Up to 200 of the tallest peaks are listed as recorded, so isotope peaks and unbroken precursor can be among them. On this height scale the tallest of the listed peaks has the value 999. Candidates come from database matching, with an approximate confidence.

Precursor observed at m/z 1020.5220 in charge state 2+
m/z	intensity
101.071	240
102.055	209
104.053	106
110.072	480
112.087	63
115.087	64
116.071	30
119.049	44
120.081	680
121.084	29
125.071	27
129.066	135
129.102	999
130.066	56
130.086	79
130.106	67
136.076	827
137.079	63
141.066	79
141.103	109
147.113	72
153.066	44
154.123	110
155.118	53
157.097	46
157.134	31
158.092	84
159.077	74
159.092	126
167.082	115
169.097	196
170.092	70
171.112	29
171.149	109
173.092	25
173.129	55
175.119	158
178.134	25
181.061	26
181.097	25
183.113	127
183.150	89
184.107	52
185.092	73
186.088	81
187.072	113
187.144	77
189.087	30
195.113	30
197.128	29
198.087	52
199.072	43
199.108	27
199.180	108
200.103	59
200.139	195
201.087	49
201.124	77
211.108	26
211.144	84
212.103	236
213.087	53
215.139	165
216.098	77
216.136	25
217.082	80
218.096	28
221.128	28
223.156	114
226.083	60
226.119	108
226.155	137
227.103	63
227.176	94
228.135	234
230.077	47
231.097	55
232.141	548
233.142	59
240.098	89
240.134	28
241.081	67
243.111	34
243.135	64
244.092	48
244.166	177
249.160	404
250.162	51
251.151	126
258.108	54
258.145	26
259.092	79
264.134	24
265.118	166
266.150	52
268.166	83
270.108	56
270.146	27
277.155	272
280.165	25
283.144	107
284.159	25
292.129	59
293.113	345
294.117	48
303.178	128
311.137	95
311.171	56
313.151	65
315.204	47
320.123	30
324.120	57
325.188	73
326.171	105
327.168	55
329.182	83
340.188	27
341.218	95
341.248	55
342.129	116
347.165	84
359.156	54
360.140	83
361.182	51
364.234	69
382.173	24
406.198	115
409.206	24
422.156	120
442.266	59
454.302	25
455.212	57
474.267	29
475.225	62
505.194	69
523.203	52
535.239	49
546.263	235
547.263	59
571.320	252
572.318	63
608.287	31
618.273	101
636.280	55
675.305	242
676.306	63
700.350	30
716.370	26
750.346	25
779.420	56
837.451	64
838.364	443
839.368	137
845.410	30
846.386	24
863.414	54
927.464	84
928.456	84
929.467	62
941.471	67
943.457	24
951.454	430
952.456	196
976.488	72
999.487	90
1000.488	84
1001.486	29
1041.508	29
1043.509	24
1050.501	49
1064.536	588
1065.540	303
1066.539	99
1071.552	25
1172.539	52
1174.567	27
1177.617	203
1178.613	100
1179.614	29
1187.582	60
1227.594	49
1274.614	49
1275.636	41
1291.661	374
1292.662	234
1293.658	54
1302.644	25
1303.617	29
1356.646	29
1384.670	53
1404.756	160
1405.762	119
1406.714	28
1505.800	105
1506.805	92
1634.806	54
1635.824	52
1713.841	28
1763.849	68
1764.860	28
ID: IYEETLNILLYEAQDGR - 99%
Monoisotopic mass: 2039.0211 Da
Error: +4.1 ppm
From protein: BTB/POZ domain-containing adapter for CUL3-mediated RhoA degradation protein 3 (KCTD10, Q9H3F6)
Residues: 249-265
Observed mass: 2039.029 Da
Residues whose order the peaks leave open: I1-Y2
Labelled peaks: 101.071: immonium Q, 102.055: immonium E, 112.087: immonium R-NH3, 136.076: immonium Y, 137.079: immonium Y M+1, 158.092: y1-NH3, 175.119: y1, 232.141: y2, 233.142: y2 M+1, 249.160: a2, 250.162: a2 M+1, 277.155: b2, 311.171: internal-TLN-H2O, 329.182: internal-TLN, 341.218: internal-LNI, 342.129: internal-EET-H2O, 347.165: y3, 360.140: internal-EET, 406.198: b3, 422.156: internal-YEE, 442.266: internal-TLNI, 454.302: internal-LNIL, 475.225: y4, 523.203: internal-YEET, 535.239: b4, 546.263: y5, 547.263: y5 M+1, 618.273: b5-H2O, 636.280: b5, 675.305: y6, 676.306: y6 M+1, 838.364: y7, 839.368: y7 M+1, 845.410: b7-H2O, 846.386: b7-NH3, 863.414: b7, 951.454: y8, 952.456: y8 M+1, 976.488: b8, 1064.536: y9, 1065.540: y9 M+1, 1066.539: y9 M+2, 1177.617: y10, 1178.613: y10 M+1, 1179.614: y10 M+2, 1291.661: y11, 1292.662: y11 M+1, 1293.658: y11 M+2, 1404.756: y12, 1405.762: y12 M+1, 1505.800: y13, 1506.805: y13 M+1

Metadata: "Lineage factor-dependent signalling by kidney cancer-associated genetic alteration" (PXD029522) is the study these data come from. The sample was taken from Homo sapiens. Experimental condition: material: cells; health: clear cell renal cell carcinoma; treatment: anti-HIF2A pull-down. Cleaved with trypsin. Measured on Q Exactive (HCD).